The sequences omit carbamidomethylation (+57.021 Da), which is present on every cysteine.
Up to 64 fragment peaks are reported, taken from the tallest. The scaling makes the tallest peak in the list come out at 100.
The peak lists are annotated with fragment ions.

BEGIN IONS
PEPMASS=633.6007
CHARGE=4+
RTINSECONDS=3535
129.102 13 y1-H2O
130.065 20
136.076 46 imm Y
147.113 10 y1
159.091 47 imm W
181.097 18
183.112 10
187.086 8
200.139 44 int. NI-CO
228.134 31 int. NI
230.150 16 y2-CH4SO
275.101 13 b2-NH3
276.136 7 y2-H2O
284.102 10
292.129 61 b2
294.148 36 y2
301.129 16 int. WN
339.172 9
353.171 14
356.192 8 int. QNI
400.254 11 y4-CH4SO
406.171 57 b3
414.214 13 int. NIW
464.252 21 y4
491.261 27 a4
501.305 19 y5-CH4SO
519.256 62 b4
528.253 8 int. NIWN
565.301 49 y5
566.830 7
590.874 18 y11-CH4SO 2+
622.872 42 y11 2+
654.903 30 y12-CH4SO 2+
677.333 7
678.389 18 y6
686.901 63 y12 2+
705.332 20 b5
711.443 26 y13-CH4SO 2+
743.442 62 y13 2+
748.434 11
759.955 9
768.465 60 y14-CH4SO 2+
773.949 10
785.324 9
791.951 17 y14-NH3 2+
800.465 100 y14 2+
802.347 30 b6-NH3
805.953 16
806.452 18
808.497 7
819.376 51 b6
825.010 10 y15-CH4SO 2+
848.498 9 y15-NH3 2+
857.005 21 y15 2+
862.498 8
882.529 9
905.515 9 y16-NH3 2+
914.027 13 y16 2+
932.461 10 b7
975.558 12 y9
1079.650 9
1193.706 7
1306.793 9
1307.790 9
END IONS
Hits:
* YQNIWNINLQLRPSLITGIM[Oxidation]K 0.99
Modifications: oxidation on M20; Chemical formula: C115H187N31O31S; Precursor error: +0.3 ppm; Bond coverage: 15 of 20; Source protein: Glutathione S-transferase kappa 1 (GSTK1, Q9Y2Q3); Location: 29-49; Organism: Homo sapiens; Precursor neutral mass: 2530.374 Da; Order not fixed by the main ion series: Y1-Q2, L11-R12, P13-L15, G18-I19

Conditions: Sample source (organism): Homo sapiens. Protein cleavage by trypsin. The data were collected using HCD fragmentation.